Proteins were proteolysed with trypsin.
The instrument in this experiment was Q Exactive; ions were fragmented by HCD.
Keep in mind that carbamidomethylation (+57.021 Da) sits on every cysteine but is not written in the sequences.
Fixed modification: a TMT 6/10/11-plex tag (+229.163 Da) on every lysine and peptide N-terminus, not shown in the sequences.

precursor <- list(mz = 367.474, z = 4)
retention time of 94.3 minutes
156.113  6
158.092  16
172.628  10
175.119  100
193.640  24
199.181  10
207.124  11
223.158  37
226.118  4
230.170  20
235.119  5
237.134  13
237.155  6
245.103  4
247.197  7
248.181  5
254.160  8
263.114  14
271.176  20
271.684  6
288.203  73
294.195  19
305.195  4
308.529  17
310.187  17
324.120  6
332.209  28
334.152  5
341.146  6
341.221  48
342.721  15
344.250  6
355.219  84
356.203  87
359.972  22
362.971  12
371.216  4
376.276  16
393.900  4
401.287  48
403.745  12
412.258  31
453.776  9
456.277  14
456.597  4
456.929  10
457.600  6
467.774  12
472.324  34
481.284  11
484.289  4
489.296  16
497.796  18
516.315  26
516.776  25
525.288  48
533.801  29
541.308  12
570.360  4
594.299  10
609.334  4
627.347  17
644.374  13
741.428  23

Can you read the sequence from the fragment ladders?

The neutral mass of the precursor (m/z 367.474, 4+) is 1465.867 Da.

y series, read from the C-terminus, beginning at water plus a proton (19.018):
y1 175.119: +156.101 = R
y2 288.203: +113.084 = L/I
y3 401.287: +113.084 = L/I
y4 516.315: +115.028 = D
y5 644.374: +128.059 = Q
y6 741.428: +97.054 = P
Between the last y ion and the whole peptide (MH+): 725.45 = a stretch that the mass alone does not identify

That gives (725.45 Da)PQDLLR; these steps do not settle the rest. Any L could be I.

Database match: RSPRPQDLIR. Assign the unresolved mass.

Gap 725.45 -> (+229.16)-RSPR (725.450)
Its calculated mass is 1465.868 Da, and the precursor gives 1465.867.

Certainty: 99%
Peak annotations: 175.119 y1, 288.203 y2, 401.287 y3, 516.315 y4, 644.374 y5, 741.428 y6, 371.216 y6++, 497.796 y8++, 541.308 y9++, 193.640 b1++, 237.155 b2++, 570.360 b3, 412.258 b5++, 533.801 b7++, 356.203 b7+++, 393.900 b8+++, 158.092 y1-NH3, 271.176 y2-NH3, 627.347 y5-NH3, 456.277 b2-NH3, 355.219 b4-NH3++, 403.745 b5-NH3++, 467.774 b6-NH3++, 525.288 b7-NH3++, 362.971 prec-H2O++++, 226.118 internal PQ, 254.160 internal PR, 341.146 internal PQD, 594.299 internal PRPQD, 230.170 tag ion